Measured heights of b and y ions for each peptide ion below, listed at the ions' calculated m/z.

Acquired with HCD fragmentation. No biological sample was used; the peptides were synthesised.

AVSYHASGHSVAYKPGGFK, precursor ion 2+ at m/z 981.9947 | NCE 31
147.113;2 [y1], 171.113;4 [b2], 258.145;8 [b3], 294.181;4 [y2], 351.203;5 [y3], 408.224;7 [y4], 421.208;2 [b4], 499.228;3 [b10++], 505.277;100 [y5], 558.267;19 [b5]
584.281;4 [b12++], 629.304;18 [b6], 633.372;19 [y6], 665.812;1 [b13++], 703.365;2 [y14++], 716.336;7 [b7], 771.894;18 [y15++], 773.358;10 [b8], 778.386;1 [b15++], 796.435;8 [y7]
853.426;5 [y16++], 867.472;11 [y8], 896.942;9 [y17++], 908.942;2 [b18++], 910.417;12 [b9], 966.541;5 [y9], 997.449;9 [b10], 1053.573;10 [y10], 1096.517;8 [b11], 1167.554;11 [b12]
1190.632;7 [y11], 1247.653;8 [y12], 1330.617;11 [b13], 1334.685;17 [y13], 1405.722;17 [y14], 1458.712;16 [b14], 1542.781;5 [y15]

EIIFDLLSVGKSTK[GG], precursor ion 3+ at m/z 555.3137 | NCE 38
225.121;13 [y3++], 243.134;42 [b2], 261.156;37 [y1], 356.218;10 [b3], 362.203;24 [y2], 449.235;28 [y3], 503.286;2 [b4], 577.330;41 [y4], 618.313;16 [b5], 634.352;91 [y5]
731.397;3 [b6], 733.420;36 [y6], 820.452;100 [y7], 933.536;27 [y8], 1030.582;2 [b9], 1046.620;7 [y9], 1161.647;5 [y10]

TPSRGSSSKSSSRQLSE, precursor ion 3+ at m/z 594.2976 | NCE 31
148.060;53 [y1], 235.092;53 [y2], 444.730;12 [b9++], 447.220;6 [y8++], 488.246;35 [b10++], 511.267;12 [y9++], 531.762;24 [b11++], 632.336;12 [y5], 653.329;6 [b13++], 673.326;12 [b7]
717.358;12 [b14++], 719.368;35 [y6], 748.377;18 [y14++], 760.358;35 [b8], 773.900;59 [b15++], 806.400;100 [y7], 817.416;41 [b16++], 888.453;18 [b9], 893.432;100 [y8]

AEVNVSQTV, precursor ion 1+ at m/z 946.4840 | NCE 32
118.086;5 [y1], 201.087;59 [b2], 219.134;10 [y2], 300.155;45 [b3], 347.193;7 [y3], 414.198;100 [b4], 434.225;4 [y4], 513.267;66 [b5], 533.293;2 [y5], 600.299;14 [b6]
647.336;1 [y6], 728.357;6 [b7], 829.405;5 [b8]

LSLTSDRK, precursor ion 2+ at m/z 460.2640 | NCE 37
147.113;80 [y1], 201.123;45 [b2], 303.214;51 [y2], 303.664;8 [y5++], 360.206;7 [y6++], 403.722;14 [y7++], 505.273;45 [y4], 606.321;100 [y5], 719.405;52 [y6], 806.437;69 [y7]

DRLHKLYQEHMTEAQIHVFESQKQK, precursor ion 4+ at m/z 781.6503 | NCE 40
147.113;48 [y1], 272.135;18 [b2], 275.171;23 [y2], 325.690;21 [b5++], 382.232;24 [b6++], 385.219;20 [b3], 403.266;26 [y3], 518.261;11 [b12+++], 522.278;69 [b4], 561.275;24 [b13+++]
565.801;10 [y9++], 584.954;11 [b14+++], 592.315;13 [b9++], 618.357;31 [y5], 650.373;39 [b5], 660.844;88 [b10++], 686.373;9 [y11++], 711.022;22 [b17+++], 726.364;45 [b11++], 747.400;13 [y6]
763.457;20 [b6], 776.888;23 [b12++], 841.409;67 [b13++], 876.928;73 [b14++], 894.468;31 [y7], 926.521;18 [b7], 940.957;100 [b15++], 993.536;20 [y8], 997.499;31 [b16++], 1054.579;12 [b8]
1130.595;12 [y9], 1183.622;19 [b9]

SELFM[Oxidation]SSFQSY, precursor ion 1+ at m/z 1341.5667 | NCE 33
182.081;8 [y1], 217.082;49 [b2], 269.113;2 [y2], 330.166;100 [b3], 397.172;7 [y3], 477.234;45 [b4], 544.240;2 [y4], 624.270;24 [b5], 711.302;12 [b6], 718.304;1 [y6]
798.334;7 [b7], 865.340;2 [y7], 945.402;2 [b8]

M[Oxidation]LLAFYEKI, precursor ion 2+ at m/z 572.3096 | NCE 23
132.102;9 [y1], 260.197;23 [y2], 261.127;62 [b2], 374.211;66 [b3], 389.239;11 [y3], 445.248;17 [b4], 506.762;9 [b8++], 552.303;41 [y4], 592.316;11 [b5], 699.371;48 [y5]
755.380;6 [b6], 770.408;89 [y6], 883.492;100 [y7], 1012.517;6 [b8]

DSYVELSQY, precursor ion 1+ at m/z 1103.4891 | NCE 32
182.081;3 [y1], 203.066;6 [b2], 310.140;11 [y2], 366.130;100 [b3], 397.172;9 [y3], 465.198;42 [b4], 594.241;48 [b5], 707.325;13 [b6], 794.357;3 [b7]

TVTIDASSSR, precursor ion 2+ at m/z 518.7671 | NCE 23
201.123;50 [b2], 302.171;14 [b3], 349.183;2 [y3], 415.255;2 [b4], 418.709;18 [y8++], 436.215;7 [y4], 468.243;2 [y9++], 507.252;10 [y5], 530.282;2 [b5], 622.279;40 [y6]
735.363;18 [y7], 836.411;100 [y8]